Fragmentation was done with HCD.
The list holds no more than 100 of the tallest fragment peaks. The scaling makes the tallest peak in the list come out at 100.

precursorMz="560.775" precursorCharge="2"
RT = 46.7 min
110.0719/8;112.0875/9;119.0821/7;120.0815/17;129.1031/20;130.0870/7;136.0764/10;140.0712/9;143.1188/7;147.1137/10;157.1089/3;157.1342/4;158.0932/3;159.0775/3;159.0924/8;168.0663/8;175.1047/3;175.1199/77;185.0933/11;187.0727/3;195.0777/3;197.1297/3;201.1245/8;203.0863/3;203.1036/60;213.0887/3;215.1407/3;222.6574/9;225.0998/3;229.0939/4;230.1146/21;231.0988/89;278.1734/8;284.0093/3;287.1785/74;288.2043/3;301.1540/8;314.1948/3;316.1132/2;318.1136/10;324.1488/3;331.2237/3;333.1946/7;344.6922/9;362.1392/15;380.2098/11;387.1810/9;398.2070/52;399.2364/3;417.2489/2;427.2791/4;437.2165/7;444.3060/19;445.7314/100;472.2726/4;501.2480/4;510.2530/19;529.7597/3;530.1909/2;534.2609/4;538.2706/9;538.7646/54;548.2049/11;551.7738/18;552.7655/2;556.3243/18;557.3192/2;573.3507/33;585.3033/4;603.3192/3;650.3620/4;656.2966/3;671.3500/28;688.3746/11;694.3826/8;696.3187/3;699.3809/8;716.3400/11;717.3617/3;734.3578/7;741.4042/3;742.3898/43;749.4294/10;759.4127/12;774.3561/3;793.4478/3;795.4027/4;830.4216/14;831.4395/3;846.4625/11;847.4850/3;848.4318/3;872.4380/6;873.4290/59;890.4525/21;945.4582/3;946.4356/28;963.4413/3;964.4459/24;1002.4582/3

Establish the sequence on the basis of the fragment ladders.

Precursor m/z 560.775, charge 2+, neutral mass 1119.535 Da.

Start at 19.018 (water plus a proton) and follow the y series from the C-terminus:
y1 175.1199: +156.1021 = R
y2 331.2237: +156.1038 = R
y3 444.3060: +113.0823 = L/I
y4 573.3507: +129.0447 = E
y5 688.3746: +115.0239 = D
y6 759.4127: +71.0381 = A
y7 890.4525: +131.0398 = M
What remains between the final y ion and the whole peptide (MH+)? 230.09 = possibly E + T, or M + V

The b series goes from the N-terminus, and its starting value is a proton (1.007):
b2 231.0988: +230.0915 = possibly E + T, or M + V
b3 362.1392: +131.0404 = M
b ion 548.2049: +186.0657 = possibly W, or A + D, or E + G
b ion 946.4356: +398.2307 = a gap (residues unknown)
MH+ - H2O - last b ion: 156.10 = R

Together the steps give [230.0915]MADELRR, with each open stretch written as its mass. Each L may be isoleucine.

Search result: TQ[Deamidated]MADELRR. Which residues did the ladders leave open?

230.0915: TQ[Deamidated], 230.090 by calculation
Calculated mass 1119.534 Da; observed 1119.535 Da.

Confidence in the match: 0.90
Assignments:
112.0875 imm(R-NH3)
157.1089 y1-H2O
158.0932 y1-NH3
159.0775 internal-AD-CO
175.1199 y1
187.0727 internal-AD
203.0863 internal-MA
203.1036 a2
213.0887 b2-H2O
231.0988 b2
278.1734 y4-H2O 2+
287.1785 y4 2+
314.1948 y2-NH3
316.1132 internal-ADE
318.1136 internal-MAD
331.2237 y2
344.6922 y5 2+
362.1392 b3
380.2098 y6 2+
399.2364 internal-ELR
427.2791 y3-NH3
437.2165 y7-NH3 2+
444.3060 y3
445.7314 y7 2+
501.2480 y8-H2O 2+
510.2530 y8 2+
530.1909 b5-H2O
548.2049 b5
551.7738 precursor-H2O 2+
556.3243 y4-NH3
573.3507 y4
671.3500 y5-NH3
688.3746 y5
741.4042 y6-H2O
742.3898 y6-NH3
759.4127 y6
872.4380 y7-H2O
873.4290 y7-NH3
890.4525 y7
946.4356 b8